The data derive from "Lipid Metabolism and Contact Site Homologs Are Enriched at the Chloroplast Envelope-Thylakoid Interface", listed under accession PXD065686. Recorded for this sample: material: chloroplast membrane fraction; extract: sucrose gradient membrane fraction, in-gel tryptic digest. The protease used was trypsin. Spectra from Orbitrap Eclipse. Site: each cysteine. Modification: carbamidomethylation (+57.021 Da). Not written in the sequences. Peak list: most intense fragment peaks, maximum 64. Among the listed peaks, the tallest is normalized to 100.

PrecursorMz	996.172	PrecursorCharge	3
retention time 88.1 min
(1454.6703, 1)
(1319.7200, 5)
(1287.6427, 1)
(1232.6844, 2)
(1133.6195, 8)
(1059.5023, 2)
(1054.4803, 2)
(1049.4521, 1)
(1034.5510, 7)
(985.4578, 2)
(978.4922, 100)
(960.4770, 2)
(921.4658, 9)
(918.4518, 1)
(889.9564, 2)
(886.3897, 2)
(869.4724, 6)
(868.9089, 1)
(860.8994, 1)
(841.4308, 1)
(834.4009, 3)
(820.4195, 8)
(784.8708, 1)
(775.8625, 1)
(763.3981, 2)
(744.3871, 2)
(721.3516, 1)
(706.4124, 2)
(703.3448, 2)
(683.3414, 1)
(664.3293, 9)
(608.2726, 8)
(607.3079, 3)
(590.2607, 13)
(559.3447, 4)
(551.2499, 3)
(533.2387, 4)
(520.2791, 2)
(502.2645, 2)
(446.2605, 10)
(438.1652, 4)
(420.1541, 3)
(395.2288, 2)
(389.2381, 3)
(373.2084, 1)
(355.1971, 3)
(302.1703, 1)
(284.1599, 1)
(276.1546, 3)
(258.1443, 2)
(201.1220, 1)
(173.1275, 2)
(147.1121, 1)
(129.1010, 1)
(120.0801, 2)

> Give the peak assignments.
147.11 y1 +K, 395.23 y3 +FT, 607.31 y5 +PD, 664.33 y6 +G, 763.40 y7 +V, 820.42 y8 +G, 921.47 y9 +T, 1034.55 y10 +I, 1133.62 y11 +V, 1232.68 y12 +V, 1319.72 y13 +S, 201.12 b2 +SL, 302.17 b3 +T, 373.21 b4 +A, 520.28 b5 +F, 683.34 b6 +Y, 1454.67 b13, 784.87 b14^2 +N, 834.40 b15^2 +V, 129.10 y1-H2O, 284.16 b3-H2O, 355.20 b4-H2O, 502.26 b5-H2O, 775.86 b14-H2O^2, 868.91 b16-H2O^2, 918.45 b17-H2O^2, 1287.64 b25-H2O^2, 173.13 a2, 258.14 internal TGV, 120.08 imm. F

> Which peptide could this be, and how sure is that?
* SLTAFYPKEESNSNVSVVITGVGPDFTK (firm, 99%)

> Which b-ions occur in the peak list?
b2, b3, b4, b5, b6, b13, b14 and b15.

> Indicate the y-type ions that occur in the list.
y1, y3, y5, y6, y7, y8, y9, y10, y11, y12 and y13.

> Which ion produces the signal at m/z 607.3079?
That peak, m/z 607.3079, is y5: the last 5 residues (PDFTK), charge 1+.

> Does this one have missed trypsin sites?
Uncut after K8; total 1.